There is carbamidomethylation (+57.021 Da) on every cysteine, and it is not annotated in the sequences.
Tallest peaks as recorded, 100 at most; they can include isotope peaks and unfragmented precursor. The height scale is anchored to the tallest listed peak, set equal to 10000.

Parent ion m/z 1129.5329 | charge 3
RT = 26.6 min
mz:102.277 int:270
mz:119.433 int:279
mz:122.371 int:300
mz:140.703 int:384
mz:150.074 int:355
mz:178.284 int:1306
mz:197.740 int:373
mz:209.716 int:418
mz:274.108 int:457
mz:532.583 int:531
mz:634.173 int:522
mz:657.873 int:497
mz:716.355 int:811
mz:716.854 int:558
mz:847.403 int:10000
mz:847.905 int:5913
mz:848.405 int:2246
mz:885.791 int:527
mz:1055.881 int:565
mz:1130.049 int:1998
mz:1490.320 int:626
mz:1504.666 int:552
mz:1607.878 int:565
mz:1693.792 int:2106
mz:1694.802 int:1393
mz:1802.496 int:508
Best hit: TPFCVLVSCGHPGSPPHSQMSGDSYTVGAVVR
Probability correct: 45%
Alternatives: anything else 55%
Peaks accounted for: 847.40 (b16^2), 847.91 (b16^2 13C), 848.41 (b16^2 13C2), 1693.79 (b16), 1694.80 (b16 13C)

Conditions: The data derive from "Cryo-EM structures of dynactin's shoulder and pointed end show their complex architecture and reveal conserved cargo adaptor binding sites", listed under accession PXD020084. Source organism: Homo sapiens. Structural study of the dynactin complex combining cryo-EM with crosslinking mass spectrometry to build models of the shoulder and pointed end. Purified dynactin was crosslinked with BS3, digested, and crosslinked peptides were enriched by strong cation exchange and size exclusion chromatography fractionation before LC-MS/MS; crosslinks support subunit assignment. Experimental condition: run type: fraction series; material: purified dynactin complex from brain; treatment: BS3 crosslinking; dose: 1.5 mM BS3; time: 2 hours crosslinking at 4 °C; extract: strong cation exchange crosslink enrichment; fraction: SCX fractions 16-17. Proteolysis: trypsin. Acquisition was done on Orbitrap Fusion Lumos.